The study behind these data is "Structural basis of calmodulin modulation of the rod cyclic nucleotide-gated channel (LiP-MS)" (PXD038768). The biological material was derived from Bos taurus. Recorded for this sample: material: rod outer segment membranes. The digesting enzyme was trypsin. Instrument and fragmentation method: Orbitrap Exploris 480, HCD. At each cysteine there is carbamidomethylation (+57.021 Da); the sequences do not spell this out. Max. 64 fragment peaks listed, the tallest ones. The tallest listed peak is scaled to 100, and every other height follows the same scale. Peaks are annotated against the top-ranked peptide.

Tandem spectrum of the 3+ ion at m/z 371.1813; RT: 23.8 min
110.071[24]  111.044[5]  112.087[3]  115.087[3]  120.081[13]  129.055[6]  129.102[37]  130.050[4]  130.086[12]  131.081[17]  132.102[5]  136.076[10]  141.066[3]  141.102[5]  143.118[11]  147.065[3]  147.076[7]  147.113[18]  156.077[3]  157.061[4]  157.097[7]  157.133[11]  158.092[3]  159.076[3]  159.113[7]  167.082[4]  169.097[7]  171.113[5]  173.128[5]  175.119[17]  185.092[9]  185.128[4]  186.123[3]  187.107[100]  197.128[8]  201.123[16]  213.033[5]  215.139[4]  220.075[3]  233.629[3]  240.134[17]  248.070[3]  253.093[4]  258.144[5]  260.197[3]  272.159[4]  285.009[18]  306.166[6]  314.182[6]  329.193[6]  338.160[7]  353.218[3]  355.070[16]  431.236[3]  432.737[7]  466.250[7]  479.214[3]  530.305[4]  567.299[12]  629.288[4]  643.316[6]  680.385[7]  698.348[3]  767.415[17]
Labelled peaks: y1 (175.119); y3 (329.193); y4 (466.250); y4++ (233.629); y5 (567.299); y6 (680.385); y7 (767.415); y8++ (432.737); b2 (248.070); y1-NH3 (158.092); a2 (220.075); H immonium (110.071); R-NH3 immonium (112.087)
What it could be:
1. SCPSITHGPR - firm
Mods: only the fixed ones
Formula: C45H74N16O15S
Monoisotopic mass: 1110.5240 Da
Matched intensity: 19%
Measured neutral mass: 1110.522 Da